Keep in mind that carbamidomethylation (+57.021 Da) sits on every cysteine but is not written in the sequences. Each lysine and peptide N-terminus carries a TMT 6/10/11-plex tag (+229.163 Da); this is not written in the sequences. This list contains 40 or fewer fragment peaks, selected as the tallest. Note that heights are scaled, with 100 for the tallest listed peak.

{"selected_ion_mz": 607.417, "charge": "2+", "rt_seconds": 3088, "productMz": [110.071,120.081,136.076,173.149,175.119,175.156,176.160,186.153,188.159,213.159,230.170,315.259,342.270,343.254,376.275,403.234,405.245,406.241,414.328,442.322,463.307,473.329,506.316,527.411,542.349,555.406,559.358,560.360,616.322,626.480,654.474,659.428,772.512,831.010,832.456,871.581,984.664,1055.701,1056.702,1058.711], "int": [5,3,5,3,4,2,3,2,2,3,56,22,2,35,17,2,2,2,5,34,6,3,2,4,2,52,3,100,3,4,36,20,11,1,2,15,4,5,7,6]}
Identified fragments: 376.275 -> y(1); 463.307 -> y(2); 560.360 -> y(3); 659.428 -> y(4); 772.512 -> y(5); 871.581 -> y(6); 343.254 -> b(1); 442.322 -> b(2); 555.406 -> b(3); 654.474 -> b(4); 542.349 -> y(3)-H2O; 315.259 -> a(1); 414.328 -> a(2); 527.411 -> a(3); 626.480 -> a(4); 213.159 -> internal VL; 230.170 -> intact tag
Potential peptides:
- IVLVPSK [0.99]
Intensity explained: 86%; Cleavages seen: 6 of 6; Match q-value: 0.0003; Precursor neutral mass: 1212.819 Da

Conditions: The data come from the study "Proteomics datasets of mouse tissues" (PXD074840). Sample species: Mus musculus. Conditions of this sample: strain: C57BL/6N; sex: male and female mixed in TMT set. Protein digestion was performed with trypsin. The mass spectrometer used was Orbitrap Exploris 240, with HCD as the fragmentation method.